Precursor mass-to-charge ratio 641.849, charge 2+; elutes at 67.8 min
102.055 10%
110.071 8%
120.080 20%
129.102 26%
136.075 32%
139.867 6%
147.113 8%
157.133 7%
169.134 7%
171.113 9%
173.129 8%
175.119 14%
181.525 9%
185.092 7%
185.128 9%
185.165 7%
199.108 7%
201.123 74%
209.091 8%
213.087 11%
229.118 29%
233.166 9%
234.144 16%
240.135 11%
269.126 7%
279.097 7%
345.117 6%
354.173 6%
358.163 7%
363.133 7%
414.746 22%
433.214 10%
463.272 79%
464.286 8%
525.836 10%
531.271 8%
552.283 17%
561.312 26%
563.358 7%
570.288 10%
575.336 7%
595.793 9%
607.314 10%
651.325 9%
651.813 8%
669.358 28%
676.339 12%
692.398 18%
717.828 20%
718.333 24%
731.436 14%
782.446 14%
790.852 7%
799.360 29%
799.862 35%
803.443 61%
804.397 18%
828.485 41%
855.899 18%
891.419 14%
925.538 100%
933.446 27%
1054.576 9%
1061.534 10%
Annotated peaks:
147.113 → y(1) +K
234.144 → y(2) +S
575.336 → y(5) +LVE
731.436 → y(7) +GV
828.485 → y(8) +P
414.746 → y(8)(2+)
925.538 → y(9) +P
463.272 → y(9)(2+)
1054.576 → y(10) +E
229.118 → b(2) +DL
358.163 → b(3) +E
129.102 → y(1)-H2O
803.443 → b(8)-H2O
201.123 → a(2)
464.286 → PPGVL internal
563.358 → PPGVLV internal
102.055 → immonium E
Call: DLEPPGVLVESK
Confidence: 99%
Explained intensity: 46%
Cleavages seen: 7 of 11
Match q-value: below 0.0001
Observed mass: 1281.683 Da
Apparently also in the isolation window: TPNGSIVIALYDEEKEQDKGNSR (4+, m/z 641.57): y(1) 175.119, b(2) 199.108, y(4) 433.214, y(5) 561.312, b(6) 570.288, b(7) 669.358, y(6) 676.339, b(8) 782.446, y(7) 804.397, y(8) 933.446, y(9) 1061.534

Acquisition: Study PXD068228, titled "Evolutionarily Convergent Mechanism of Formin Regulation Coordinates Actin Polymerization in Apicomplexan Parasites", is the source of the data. The sample derives from Toxoplasma gondii ME49. Digestion of the proteins employed trypsin. Instrument = Orbitrap Eclipse.